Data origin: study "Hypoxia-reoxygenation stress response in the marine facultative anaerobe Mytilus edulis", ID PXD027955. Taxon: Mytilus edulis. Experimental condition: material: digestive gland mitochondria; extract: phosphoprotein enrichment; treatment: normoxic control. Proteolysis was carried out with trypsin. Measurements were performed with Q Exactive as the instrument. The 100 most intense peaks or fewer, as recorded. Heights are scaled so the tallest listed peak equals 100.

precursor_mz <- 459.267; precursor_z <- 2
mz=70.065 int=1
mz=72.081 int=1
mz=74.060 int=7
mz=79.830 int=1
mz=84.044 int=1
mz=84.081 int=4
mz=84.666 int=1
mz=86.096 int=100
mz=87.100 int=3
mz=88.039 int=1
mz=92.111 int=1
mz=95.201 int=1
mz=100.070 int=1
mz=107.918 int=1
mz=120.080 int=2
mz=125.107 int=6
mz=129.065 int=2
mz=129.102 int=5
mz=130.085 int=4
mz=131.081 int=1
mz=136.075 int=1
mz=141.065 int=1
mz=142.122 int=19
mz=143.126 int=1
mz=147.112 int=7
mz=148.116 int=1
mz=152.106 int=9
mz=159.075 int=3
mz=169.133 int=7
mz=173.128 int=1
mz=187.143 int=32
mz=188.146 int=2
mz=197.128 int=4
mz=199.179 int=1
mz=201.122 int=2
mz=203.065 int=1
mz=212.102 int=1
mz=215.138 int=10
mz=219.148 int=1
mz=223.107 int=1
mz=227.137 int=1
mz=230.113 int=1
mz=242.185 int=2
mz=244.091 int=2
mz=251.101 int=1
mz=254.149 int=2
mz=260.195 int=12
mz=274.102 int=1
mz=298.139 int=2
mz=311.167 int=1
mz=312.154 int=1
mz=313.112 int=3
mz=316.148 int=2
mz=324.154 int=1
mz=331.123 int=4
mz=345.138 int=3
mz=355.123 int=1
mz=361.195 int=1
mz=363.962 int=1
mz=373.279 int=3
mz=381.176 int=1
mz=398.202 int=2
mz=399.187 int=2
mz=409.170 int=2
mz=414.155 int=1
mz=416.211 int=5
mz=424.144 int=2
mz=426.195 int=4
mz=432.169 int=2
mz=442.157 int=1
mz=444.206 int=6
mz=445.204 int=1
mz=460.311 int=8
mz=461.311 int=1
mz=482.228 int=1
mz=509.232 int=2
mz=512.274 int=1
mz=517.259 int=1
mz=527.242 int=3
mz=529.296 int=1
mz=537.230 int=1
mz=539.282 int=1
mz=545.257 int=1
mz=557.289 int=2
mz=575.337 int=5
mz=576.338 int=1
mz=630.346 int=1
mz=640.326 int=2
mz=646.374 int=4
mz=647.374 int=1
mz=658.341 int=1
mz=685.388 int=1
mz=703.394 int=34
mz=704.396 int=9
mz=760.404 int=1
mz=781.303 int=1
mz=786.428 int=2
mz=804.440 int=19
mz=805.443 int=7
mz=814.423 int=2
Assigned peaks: {"74.060": "immonium T", "84.081": "immonium K-NH3", "86.096": "immonium L/I", "87.100": "immonium L/I iso1", "88.039": "immonium D", "129.065": "int GA", "129.102": "y1-H2O", "130.085": "y1-NH3", "131.081": "int TG-CO", "141.065": "int TG-H2O", "147.112": "y1", "148.116": "y1 iso1", "159.075": "int TG", "173.128": "int SL-CO", "187.143": "a2", "188.146": "a2 iso1", "197.128": "b2-H2O", "201.122": "int SL", "203.065": "int DS", "212.102": "int TGA-H2O", "215.138": "b2", "230.113": "int TGA", "242.185": "y2-H2O", "244.091": "int GAD", "254.149": "b3-H2O", "260.195": "y2", "274.102": "int ADS", "298.139": "int DSL-H2O", "316.148": "int DSL", "331.123": "int GADS", "345.138": "int TGAD", "373.279": "y3", "517.259": "a6", "527.242": "b6-H2O", "545.257": "b6", "575.337": "y5", "576.338": "y5 iso1", "630.346": "a7", "640.326": "b7-H2O", "646.374": "y6", "647.374": "y6 iso1", "658.341": "b7", "685.388": "y7-H2O", "703.394": "y7", "704.396": "y7 iso1", "786.428": "y8-H2O", "804.440": "y8", "805.443": "y8 iso1"}
Putative peptide: LTGADSLLK
Reliability: 99%
Molecular formula: C40H72N10O14
Intensity explained: 74%
Cleavages seen: 7 of 8
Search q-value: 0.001
Protein's organism: Mytilus edulis
Neutral mass: 916.519 Da